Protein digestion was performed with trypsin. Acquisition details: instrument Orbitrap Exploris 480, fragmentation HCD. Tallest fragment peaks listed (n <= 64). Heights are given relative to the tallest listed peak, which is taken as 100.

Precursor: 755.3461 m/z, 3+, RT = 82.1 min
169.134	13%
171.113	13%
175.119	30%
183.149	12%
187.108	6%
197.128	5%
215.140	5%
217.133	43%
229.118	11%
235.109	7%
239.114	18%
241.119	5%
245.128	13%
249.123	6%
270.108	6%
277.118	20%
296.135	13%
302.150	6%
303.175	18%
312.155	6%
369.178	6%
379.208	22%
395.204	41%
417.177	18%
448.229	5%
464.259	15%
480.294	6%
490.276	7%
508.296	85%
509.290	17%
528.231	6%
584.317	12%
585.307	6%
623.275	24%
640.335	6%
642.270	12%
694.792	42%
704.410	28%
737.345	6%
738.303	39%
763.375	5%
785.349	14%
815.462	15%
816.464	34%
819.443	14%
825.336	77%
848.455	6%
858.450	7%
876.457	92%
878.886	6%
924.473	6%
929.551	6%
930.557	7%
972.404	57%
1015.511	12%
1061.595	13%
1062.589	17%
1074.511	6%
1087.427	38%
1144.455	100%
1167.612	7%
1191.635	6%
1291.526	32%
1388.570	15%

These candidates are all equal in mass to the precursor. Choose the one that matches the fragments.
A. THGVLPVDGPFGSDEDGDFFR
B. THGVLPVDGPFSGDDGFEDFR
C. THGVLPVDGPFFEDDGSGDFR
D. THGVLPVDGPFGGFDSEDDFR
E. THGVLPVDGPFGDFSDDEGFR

It's E: THGVLPVDGPFGDFSDDEGFR. Matches among the b and y ions: 15 for A, 14 for B, 14 for C, 15 for D and 20 for E.

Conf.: 99%
Assigned peaks: 1144.46 y10, 876.46 b9, 508.30 b5, 825.34 y7, 972.40 y8, 217.13 internal PF-28, 694.79 y12(2+), 395.20 b4, 738.30 y6, 1087.43 y9, 1291.53 y11, 175.12 y1, 704.41 b7, 623.28 y5, 379.21 y3, 239.11 b2, 303.18 b6(2+), 417.18 internal DGPF, 1388.57 y12, 819.44 b8, 245.13 internal PF, 169.13 internal PV-28, 296.14 b3, 858.45 b9-18, 490.28 b5-18, 235.11 internal FS, 270.11 internal DGP, 312.16 internal PVD, 369.18 internal PVDG, 480.29 a5, 302.15 internal GPF, 878.89 b17(2+), 197.13 internal PV